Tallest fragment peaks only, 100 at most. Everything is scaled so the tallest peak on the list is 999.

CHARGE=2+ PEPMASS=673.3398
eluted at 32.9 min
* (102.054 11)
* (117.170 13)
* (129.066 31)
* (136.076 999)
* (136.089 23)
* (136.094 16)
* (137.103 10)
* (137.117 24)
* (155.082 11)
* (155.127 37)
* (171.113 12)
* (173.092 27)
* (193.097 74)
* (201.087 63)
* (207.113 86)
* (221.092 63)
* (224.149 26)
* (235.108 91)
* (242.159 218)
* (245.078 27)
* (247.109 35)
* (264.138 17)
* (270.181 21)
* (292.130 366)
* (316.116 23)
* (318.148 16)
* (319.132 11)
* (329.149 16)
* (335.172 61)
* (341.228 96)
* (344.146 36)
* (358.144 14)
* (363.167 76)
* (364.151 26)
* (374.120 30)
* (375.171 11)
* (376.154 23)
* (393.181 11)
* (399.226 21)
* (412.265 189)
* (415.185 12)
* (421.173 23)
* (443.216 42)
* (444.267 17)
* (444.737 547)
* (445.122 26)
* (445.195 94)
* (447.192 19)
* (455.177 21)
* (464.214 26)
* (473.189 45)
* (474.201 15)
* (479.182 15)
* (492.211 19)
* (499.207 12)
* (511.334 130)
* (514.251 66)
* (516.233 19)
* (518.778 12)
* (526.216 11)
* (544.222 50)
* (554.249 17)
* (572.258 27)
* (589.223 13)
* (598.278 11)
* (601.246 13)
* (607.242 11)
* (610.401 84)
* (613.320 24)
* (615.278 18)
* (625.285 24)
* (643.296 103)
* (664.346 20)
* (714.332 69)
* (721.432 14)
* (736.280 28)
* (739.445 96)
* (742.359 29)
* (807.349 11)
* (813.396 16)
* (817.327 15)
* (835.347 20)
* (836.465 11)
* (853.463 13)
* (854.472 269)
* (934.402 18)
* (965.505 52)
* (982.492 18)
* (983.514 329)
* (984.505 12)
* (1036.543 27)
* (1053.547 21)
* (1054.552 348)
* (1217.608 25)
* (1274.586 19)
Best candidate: AGYAEDEVVAVSK[+8.0142] (confidence 99%)
Calculated mass: 1344.6653 Da
Explained intensity: 74%
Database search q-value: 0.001
Protein match: Autonomous glycyl radical cofactor (grcA, P68067)
Position in protein: 36-48
Measured neutral mass: 1344.665 Da
Order not shown by the fragments: A1-G2
Peaks accounted for: 155.127 -> y1 | 242.159 -> y2 | 341.228 -> y3 | 412.265 -> y4 | 511.334 -> y5 | 610.401 -> y6 | 739.445 -> y7 | 854.472 -> y8 | 983.514 -> y9 | 1054.552 -> y10 | 1217.608 -> y11 | 129.066 -> b2 | 292.130 -> b3 | 363.167 -> b4 | 492.211 -> b5 | 607.242 -> b6 | 736.280 -> b7 | 835.347 -> b8 | 137.117 -> y1-H2O | 224.149 -> y2-H2O | 721.432 -> y7-H2O | 836.465 -> y8-H2O | 965.505 -> y9-H2O | 1036.543 -> y10-H2O | 518.778 -> y10-H2O^2+ | 474.201 -> b5-H2O | 589.223 -> b6-H2O | 264.138 -> a3 | 335.172 -> a4 | 464.214 -> a5 | 807.349 -> a8 | 171.113 -> int. VA | 173.092 -> int. AE-CO | 193.097 -> int. GY-CO | 201.087 -> int. AE | 207.113 -> int. YA-CO | 221.092 -> int. GY | 235.108 -> int. YA | 245.078 -> int. ED | 270.181 -> int. VVA | 316.116 -> int. AED | 344.146 -> int. DEV | 364.151 -> int. YAE | 374.120 -> int. EDE | 399.226 -> int. EVVA | 421.173 -> int. GYAE | 443.216 -> int. DEVV | 473.189 -> int. EDEV | 479.182 -> int. YAED | 102.054 -> Imm-E | 136.076 -> Imm-Y | 984.505 -> y9 iso1

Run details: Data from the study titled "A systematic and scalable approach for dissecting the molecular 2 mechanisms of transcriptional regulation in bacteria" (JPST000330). The sample was prepared from Escherichia coli. Protease for the digest: trypsin. Run on LTQ Orbitrap Elite, fragmented with HCD.